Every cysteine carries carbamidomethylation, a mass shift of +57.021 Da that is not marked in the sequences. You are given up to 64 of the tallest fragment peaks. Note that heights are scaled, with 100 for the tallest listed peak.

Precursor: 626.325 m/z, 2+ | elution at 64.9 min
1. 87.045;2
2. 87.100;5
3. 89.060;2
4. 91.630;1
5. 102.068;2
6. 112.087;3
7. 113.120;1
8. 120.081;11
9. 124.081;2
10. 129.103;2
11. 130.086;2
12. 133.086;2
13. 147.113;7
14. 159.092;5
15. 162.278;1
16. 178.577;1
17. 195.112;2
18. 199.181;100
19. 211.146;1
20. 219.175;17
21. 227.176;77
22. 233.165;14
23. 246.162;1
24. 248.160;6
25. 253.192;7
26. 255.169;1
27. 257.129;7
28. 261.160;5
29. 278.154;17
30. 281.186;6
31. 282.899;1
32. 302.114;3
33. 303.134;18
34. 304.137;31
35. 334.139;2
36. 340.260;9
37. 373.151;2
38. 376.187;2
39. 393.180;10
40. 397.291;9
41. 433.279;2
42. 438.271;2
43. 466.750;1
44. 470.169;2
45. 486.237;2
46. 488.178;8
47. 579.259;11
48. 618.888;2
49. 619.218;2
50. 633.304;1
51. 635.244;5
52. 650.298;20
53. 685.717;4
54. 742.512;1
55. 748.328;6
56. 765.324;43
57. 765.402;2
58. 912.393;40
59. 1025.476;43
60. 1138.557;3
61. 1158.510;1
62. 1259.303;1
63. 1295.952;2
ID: LLLFN(+0.98)AWDMK
Certainty: 99%
Modifications: deamidation on N5 | Share of listed intensity explained: 72% | From protein: Probable adenylyltransferase/sulfurtransferase MoeZ (moeB, P74344) | Location: 231-240
Explained peaks: immonium F at 120.081, y1-H2O at 129.103, y1-NH3 at 130.086, y1 at 147.113, immonium W at 159.092, a2 at 199.181, b2 at 227.176, int(LF-CO) at 233.165, int(LF) at 261.160, y2 at 278.154, int(WD) at 302.114, int(FN(+0.98)A) at 334.139, b3 at 340.260, int(N(+0.98)AW) at 373.151, int(LFN(+0.98)) at 376.187, y3 at 393.180, int(N(+0.98)AWD) at 488.178, y4 at 579.259, y5 at 650.298, y6 at 765.324, y7 at 912.393, y8 at 1025.476, y9 at 1138.557

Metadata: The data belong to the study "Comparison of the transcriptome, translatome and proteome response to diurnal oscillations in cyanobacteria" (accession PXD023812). Derived from Synechocystis sp. PCC 6803 substr. GT-I. Conditions of this sample: strain: PCC 6803 substrain GT-I; material: cells; medium: BG-11; setting: turbidostat photobioreactor, artificial day-night light regime, 7% CO2. Proteins were digested with trypsin. Fragment spectra were generated by HCD and measured on Q Exactive HF.